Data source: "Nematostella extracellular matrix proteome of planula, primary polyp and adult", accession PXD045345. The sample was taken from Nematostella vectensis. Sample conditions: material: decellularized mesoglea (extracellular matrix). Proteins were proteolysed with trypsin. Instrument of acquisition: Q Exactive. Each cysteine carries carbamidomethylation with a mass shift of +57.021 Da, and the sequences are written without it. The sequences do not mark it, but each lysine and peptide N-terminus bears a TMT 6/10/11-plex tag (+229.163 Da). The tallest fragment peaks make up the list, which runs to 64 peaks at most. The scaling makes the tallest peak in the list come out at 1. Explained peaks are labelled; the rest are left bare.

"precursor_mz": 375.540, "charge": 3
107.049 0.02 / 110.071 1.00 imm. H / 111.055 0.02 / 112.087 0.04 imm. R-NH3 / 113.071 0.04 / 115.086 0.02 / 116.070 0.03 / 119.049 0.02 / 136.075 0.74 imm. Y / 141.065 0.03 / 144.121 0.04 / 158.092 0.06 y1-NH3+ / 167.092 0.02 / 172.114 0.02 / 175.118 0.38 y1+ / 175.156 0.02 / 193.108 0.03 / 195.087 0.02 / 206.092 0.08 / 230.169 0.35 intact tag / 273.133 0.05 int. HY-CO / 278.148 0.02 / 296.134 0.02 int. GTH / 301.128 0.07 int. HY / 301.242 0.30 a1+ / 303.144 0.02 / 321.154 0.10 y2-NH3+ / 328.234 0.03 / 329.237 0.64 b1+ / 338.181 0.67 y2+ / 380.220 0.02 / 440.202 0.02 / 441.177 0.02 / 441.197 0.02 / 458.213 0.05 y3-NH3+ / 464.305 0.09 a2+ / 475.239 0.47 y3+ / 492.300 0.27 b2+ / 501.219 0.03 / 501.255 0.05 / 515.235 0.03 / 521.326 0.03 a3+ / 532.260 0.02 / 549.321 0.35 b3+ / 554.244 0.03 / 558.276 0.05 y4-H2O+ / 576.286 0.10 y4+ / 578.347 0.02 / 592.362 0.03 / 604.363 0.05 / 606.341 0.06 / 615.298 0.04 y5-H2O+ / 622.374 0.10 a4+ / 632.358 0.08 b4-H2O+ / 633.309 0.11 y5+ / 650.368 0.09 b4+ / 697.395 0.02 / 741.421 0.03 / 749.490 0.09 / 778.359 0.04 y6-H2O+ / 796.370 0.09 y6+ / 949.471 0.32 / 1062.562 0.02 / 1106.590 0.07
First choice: VYGTHYR
Chance of being right: 0.99
Modified residues: only the fixed ones; Bond coverage: 6 of 6; Protein: Peptidase M14 domain-containing protein (NEMVEDRAFT_v1g234428, A7RT36); Position in protein: 211-217; Protein's organism: Nematostella vectensis